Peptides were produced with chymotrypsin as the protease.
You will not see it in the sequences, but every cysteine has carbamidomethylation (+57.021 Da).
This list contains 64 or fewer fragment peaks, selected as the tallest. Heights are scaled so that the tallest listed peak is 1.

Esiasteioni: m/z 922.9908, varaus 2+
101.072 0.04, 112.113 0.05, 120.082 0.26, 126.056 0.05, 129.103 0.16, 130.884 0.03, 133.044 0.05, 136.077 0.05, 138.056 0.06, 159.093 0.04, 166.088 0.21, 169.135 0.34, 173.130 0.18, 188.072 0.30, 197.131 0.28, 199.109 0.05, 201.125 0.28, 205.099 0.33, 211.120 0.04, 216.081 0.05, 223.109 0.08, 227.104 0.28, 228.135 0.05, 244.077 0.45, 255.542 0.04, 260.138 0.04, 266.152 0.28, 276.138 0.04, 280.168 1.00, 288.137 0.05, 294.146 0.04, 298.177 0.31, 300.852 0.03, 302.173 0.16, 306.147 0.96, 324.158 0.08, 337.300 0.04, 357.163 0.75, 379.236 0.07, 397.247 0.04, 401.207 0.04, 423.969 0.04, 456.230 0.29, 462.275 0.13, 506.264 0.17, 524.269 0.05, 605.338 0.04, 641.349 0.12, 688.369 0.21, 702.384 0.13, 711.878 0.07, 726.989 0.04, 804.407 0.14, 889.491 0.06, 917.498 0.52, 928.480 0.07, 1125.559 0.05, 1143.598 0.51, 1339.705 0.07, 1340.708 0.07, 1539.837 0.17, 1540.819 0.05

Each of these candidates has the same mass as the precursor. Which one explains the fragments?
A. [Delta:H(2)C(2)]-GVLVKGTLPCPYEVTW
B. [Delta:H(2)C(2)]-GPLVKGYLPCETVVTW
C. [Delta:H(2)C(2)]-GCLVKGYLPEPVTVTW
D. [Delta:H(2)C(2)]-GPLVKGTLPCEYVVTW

The answer is C, [Delta:H(2)C(2)]-GCLVKGYLPEPVTVTW. For the b and y ions, the match counts are 3 for A, 4 for B, 15 for C and 3 for D.

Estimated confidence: fairly confident, 90%
Assignments:
133.04  imm C(cam)
136.08  imm Y
159.09  imm W
169.14  PV-28 internal
173.13  VT-28 internal
197.13  PV internal
199.11  PE-28 internal
201.13  VT internal
205.10  y1
216.08  a2
227.10  PE internal
244.08  b2
280.17  PVT-18 internal
288.14  y2-18
298.18  PVT internal
302.17  TVT internal
306.15  y2
324.16  PEP internal
357.16  b3
397.25  PVTV internal
456.23  b4
462.28  KGYL internal
506.26  y4
605.34  y5
641.35  b6
702.38  y6
711.88  b13-18^2
804.41  b7
917.50  b8
928.48  y8
1143.60  b10
1339.71  b12
1340.71  b12 13C
1539.84  b14